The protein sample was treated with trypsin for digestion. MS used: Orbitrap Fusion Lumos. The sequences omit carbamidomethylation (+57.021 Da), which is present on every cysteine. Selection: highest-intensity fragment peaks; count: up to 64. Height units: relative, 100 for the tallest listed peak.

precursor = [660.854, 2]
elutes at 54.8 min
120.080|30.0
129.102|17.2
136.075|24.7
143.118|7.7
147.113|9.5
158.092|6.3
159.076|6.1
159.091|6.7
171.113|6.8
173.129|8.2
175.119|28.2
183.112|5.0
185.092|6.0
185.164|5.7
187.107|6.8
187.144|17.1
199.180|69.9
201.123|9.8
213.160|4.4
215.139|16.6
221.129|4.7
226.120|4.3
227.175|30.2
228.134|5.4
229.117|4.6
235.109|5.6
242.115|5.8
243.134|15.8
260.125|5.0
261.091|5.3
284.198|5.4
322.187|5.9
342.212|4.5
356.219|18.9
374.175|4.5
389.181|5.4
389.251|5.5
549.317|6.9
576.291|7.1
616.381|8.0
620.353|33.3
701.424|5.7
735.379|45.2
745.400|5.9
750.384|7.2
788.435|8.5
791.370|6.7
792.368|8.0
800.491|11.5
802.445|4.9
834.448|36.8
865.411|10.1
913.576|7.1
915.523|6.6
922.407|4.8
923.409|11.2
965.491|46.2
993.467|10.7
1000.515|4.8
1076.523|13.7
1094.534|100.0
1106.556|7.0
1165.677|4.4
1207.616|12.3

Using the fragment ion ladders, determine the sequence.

At charge 2+, a precursor m/z of 660.854 gives a neutral mass of 1319.693 Da.

The y ions, taken from the C-terminus, build up from water plus a proton (19.018):
y1 175.119: +156.101 = R
y2 322.187: +147.068 = F
y4 549.317: +227.130 = perhaps A + R, or L/I + N, or Q + V (order unknown)
y5 620.353: +71.036 = A
y6 735.379: +115.026 = D
y7 834.448: +99.069 = V
y8 965.491: +131.043 = M
y9 1094.534: +129.043 = E
y10 1207.616: +113.082 = L/I
Step from the final y ion to the whole peptide (MH+): 113.08 = L/I

Reading the b ions from the N-terminus, with a proton (1.007) as the start:
b2 227.175: +226.168 = a gap consistent with L/I + L/I
b3 356.219: +129.044 = E

That gives LLEMVDA<gap 227.130>FR; these steps do not settle the rest. Mass does not tell L from I, so L stands for either.

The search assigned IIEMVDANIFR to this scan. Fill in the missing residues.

227.130 Da is NI, whose residues add up to 227.127.
Total: 1319.691 Da calculated, 1319.693 Da from the precursor.

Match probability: 0.99
Annotation: 1094.534: y9+, 199.180: a2+, 965.491: y8+, 735.379: y6+, 834.448: y7+, 620.353: y5+, 227.175: b2+, 120.080: imm. F, 175.119: y1+, 356.219: b3+, 215.139: internal-IE-CO, 243.134: internal-IE, 1076.523: y9-H2O+, 1207.616: y10+, 549.317: y4+, 158.092: y1-NH3+, 322.187: y2+, 228.134: internal-NI, 261.091: internal-EM, 374.175: internal-IEM